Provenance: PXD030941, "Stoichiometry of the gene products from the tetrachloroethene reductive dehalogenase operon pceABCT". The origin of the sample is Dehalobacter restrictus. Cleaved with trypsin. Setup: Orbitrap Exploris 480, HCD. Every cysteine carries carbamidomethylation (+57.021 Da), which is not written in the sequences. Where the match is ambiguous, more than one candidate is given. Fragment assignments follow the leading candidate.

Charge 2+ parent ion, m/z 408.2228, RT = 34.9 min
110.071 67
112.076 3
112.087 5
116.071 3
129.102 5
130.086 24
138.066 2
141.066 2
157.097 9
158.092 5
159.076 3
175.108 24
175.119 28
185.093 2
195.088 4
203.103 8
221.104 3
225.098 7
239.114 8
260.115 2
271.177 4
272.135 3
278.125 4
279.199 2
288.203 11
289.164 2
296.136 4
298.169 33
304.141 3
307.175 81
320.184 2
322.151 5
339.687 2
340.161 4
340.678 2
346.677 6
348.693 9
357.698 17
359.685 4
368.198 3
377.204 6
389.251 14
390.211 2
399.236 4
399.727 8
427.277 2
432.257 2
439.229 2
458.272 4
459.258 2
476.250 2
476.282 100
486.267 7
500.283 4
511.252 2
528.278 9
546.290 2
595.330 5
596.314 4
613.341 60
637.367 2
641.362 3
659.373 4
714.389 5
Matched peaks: 110.07 Imm-H; 112.09 Imm-R-NH3; 158.09 y1-NH3; 175.11 a2; 175.12 y1; 185.09 b2-H2O; 203.10 b2; 221.10 internal TH-H2O; 225.10 internal HS; 239.11 internal TH; 271.18 y2-NH3; 288.20 y2; 298.17 y5-H2O²⁺; 307.18 y5²⁺; 322.15 b3-H2O; 340.16 b3; 348.69 y6-H2O²⁺; 357.70 y6²⁺; 389.25 y3; 439.23 internal HSTI; 458.27 y4-H2O; 459.26 y4-NH3; 476.28 y4; 595.33 y5-H2O; 596.31 y5-NH3; 613.34 y5; 714.39 y6
Candidate peptides:
  TTHSTIR (confidence 0.99)
PTMs: none; Chemical formula: C33H58N12O12; Precursor mass error: +1.6 ppm; Intensity explained: 77%; Bonds covered: 6 of 6; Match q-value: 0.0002; Source protein: Leucine--tRNA ligase (leuS, A0A857DHK9); Location: 674-680; Protein's organism: Dehalobacter restrictus; Neutral mass: 814.431 Da; Order not shown by the fragments: none